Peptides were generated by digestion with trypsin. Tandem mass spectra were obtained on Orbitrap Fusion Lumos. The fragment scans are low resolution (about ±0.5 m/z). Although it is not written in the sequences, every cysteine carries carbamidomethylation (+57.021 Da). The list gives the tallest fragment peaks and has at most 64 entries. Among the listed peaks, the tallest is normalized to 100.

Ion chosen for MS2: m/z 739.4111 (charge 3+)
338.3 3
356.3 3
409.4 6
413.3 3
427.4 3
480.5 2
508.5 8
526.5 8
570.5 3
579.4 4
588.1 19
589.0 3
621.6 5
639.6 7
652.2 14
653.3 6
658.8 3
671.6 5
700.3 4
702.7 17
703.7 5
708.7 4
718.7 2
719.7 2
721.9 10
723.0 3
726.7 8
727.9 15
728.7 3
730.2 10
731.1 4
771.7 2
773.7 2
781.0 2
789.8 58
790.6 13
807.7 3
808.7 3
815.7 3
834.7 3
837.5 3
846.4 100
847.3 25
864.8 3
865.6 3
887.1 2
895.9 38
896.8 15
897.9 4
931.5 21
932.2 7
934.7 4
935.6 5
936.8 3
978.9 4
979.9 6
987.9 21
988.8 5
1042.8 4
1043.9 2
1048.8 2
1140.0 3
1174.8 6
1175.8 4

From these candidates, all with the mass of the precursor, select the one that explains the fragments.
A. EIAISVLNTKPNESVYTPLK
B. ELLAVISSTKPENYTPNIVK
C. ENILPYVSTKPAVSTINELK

Option B, ELLAVISSTKPENYTPNIVK. Matched b and y ions stand at 9 for A, 20 for B and 4 for C.

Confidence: confident, 99%
Peak labels:
m/z 338.3: b3-H2O+
m/z 356.3: b3+
m/z 427.4: b4+
m/z 508.5: b5-H2O+
m/z 526.5: b5+
m/z 588.1: y10++
m/z 639.6: b6+
m/z 652.2: y11++
m/z 671.6: y6+
m/z 702.7: y12++
m/z 726.7: b7+
m/z 773.7: b14++
m/z 789.8: y14++
m/z 834.7: y7+
m/z 846.4: y15++
m/z 895.9: y16++
m/z 931.5: y17++
m/z 987.9: y18++
m/z 1042.8: b10+
m/z 1043.9: b10+ iso1
m/z 1174.8: y10+
m/z 1175.8: y10+ iso1